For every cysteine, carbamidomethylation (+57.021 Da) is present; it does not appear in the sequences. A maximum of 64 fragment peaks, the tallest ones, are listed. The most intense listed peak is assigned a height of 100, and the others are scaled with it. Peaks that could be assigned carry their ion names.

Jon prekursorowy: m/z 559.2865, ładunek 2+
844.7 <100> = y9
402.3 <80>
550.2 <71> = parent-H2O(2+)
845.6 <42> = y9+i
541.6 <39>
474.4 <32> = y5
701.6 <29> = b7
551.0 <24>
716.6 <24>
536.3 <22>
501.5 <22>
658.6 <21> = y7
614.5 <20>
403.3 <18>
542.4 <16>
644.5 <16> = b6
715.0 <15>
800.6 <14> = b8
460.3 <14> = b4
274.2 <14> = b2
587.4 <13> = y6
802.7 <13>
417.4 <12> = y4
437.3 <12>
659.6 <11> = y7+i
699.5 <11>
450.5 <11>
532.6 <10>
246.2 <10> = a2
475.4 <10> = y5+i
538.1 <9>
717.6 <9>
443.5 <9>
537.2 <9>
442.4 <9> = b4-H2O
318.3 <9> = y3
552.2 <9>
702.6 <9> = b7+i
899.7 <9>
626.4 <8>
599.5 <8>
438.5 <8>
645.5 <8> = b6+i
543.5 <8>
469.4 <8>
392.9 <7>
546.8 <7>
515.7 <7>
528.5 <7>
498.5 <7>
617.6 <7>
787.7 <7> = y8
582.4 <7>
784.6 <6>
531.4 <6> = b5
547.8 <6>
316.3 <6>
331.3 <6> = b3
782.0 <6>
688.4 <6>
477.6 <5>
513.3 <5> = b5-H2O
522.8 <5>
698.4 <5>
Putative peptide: SWGEALGVNGK [99%]
Chemical formula: C49H76N14O16 | Error: +1.9 ppm | Explained intensity: 47% | Backbone bonds with an ion: 7 of 10 | Observed mass: 1116.558 Da | Order taken from the database: S1-W2, N9-K11

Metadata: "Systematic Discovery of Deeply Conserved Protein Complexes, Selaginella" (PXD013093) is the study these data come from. Sample: Selaginella moellendorffii. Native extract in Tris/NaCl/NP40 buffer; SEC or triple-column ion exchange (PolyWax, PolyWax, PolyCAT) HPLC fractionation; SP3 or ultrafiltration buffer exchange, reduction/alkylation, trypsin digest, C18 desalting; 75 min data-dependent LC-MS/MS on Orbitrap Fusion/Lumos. Protease for the digest: trypsin. Mass spectrometer used: Orbitrap Fusion Lumos. Fragment masses are of low resolution, good to about 0.5 m/z.